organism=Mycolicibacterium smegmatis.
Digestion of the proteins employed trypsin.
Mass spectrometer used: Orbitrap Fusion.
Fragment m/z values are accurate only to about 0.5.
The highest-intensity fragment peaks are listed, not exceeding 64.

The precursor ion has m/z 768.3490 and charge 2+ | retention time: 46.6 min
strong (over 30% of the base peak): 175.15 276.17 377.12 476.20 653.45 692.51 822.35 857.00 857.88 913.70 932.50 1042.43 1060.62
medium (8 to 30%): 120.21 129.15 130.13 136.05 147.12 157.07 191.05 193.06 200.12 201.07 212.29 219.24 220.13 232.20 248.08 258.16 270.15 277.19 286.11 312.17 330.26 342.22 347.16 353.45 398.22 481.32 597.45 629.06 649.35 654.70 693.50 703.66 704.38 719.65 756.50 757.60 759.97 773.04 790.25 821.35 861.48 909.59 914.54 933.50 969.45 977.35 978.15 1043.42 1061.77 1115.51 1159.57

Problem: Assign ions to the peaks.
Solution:
| m/z | ion |
|---|---|
| 175.15 | y1 |
| 347.16 | y3 |
| 861.48 | y8 |
| 932.50 | y9 |
| 1060.62 | y10 |
| 1159.57 | y11 |
| 248.08 | b2 |
| 377.12 | b3 |
| 476.20 | b4 |
| 157.07 | y1-H2O |
| 933.50 | y9+i |
| 1061.77 | y10+i |

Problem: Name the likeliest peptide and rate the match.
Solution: SC[Carbamidomethyl]EVQAAAWADTAR
ID confidence: confident, 99%
Close rivals: n/a

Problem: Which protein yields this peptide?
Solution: Transcriptional regulator, TetR family protein (MSMEG_1015, A0QR78), residues 186 to 199 (shared; other genes: 1).

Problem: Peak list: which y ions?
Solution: y1, y3, y8, y9, y10 and y11.